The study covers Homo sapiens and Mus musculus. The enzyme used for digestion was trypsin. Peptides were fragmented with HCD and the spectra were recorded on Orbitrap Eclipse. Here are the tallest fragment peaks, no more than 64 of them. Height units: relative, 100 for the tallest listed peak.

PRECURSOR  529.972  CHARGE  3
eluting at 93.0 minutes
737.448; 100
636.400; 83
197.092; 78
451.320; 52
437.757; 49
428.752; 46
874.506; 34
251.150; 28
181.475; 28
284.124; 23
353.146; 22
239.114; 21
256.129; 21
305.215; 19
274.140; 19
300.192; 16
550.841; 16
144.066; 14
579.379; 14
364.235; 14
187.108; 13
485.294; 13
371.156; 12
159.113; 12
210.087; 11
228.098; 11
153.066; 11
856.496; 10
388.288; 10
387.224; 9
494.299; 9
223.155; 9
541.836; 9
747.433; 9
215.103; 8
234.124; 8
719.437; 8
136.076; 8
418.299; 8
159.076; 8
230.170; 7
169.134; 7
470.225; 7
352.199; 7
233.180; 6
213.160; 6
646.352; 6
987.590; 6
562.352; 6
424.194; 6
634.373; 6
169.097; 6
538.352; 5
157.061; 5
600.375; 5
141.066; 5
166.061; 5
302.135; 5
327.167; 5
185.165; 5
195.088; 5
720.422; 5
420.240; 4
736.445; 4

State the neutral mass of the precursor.
Neutral mass = 3 × (m/z − 1.00728) = 1586.894 Da.

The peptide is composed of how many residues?
Residues: 12.

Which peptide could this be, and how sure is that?
[Acetyl]-TASSVLLHTGQK[TMTpro] (prob. 0.99)

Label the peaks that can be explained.
141.066	int(AS-H2O)
144.066	b1+
159.076	int(AS)
185.165	int(VL-CO)
187.108	a2+
197.092	b2-H2O+
213.160	int(VL)
215.103	b2+
223.155	int(LH-CO)
239.114	int(HT)
251.150	int(LH)
274.140	a3+
284.124	b3-H2O+
300.192	int(SVL)
302.135	b3+
305.215	cleaved tag
352.199	int(LHT)
364.235	int(LLH)
371.156	b4-H2O+
387.224	int(SSVL)
424.194	int(HTGQ)
428.752	y5-H2O++
437.757	y5++
451.320	y1+
470.225	b5-H2O+
485.294	y6-H2O++
494.299	y6++
541.836	y7-H2O++
550.841	y7++
562.352	y2-NH3+
579.379	y2+
600.375	y8++
636.400	y3+
719.437	y4-H2O+
720.422	y4-NH3+
737.448	y4+
856.496	y5-H2O+
874.506	y5+
987.590	y6+

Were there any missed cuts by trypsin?
Zero.

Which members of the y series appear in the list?
y1, y2, y3, y4, y5, y6, y7 and y8.